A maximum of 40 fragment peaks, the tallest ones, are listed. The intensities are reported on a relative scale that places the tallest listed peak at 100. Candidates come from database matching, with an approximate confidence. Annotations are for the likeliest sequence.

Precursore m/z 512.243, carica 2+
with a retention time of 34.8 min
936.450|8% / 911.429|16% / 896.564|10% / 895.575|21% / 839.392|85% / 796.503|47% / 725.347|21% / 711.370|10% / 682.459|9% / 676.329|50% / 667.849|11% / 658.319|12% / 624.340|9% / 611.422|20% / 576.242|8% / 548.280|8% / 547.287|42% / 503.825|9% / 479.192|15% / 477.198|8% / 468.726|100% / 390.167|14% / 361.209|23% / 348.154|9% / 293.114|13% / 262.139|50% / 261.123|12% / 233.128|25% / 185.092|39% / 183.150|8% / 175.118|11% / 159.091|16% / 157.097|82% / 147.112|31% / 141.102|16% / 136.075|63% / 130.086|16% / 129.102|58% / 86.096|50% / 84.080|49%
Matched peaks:
* 84.080 = imm(K-17)
* 129.102 = y1-18
* 130.086 = y1-17
* 136.075 = imm(Y)
* 147.112 = y1
* 157.097 = a2
* 159.091 = imm(W)
* 185.092 = b2
* 233.128 = int. PY-28
* 261.123 = int. PY
* 262.139 = y2
* 293.114 = int. YE
* 348.154 = b3
* 361.209 = y3
* 390.167 = int. PYE
* 468.726 = y7^2+
* 477.198 = b4
* 479.192 = int. YEW
* 547.287 = y4
* 576.242 = int. PYEW
* 658.319 = y5-18
* 676.329 = y5
* 839.392 = y6
* 936.450 = y7
Call: SPYEWVDK (0.99)
PTMs: none
Elemental formula: C48H66N10O15
Calculated mass: 1022.4709 Da
Bond coverage: 7 of 7
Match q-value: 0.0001
Measured neutral mass: 1022.471 Da

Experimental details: organism=Arabidopsis thaliana. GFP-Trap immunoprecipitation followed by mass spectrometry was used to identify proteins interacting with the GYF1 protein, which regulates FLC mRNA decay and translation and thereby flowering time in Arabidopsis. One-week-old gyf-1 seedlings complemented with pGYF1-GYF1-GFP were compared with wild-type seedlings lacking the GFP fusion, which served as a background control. The sample: material: seedlings; time: 1 week old; genotype: wild type; treatment: GFP-Trap pull-down; extract: GFP-Trap immunoprecipitate, on-bead digest. Proteolytic enzyme: trypsin. The measurements used Orbitrap Eclipse as the mass spectrometer and HCD for fragmentation.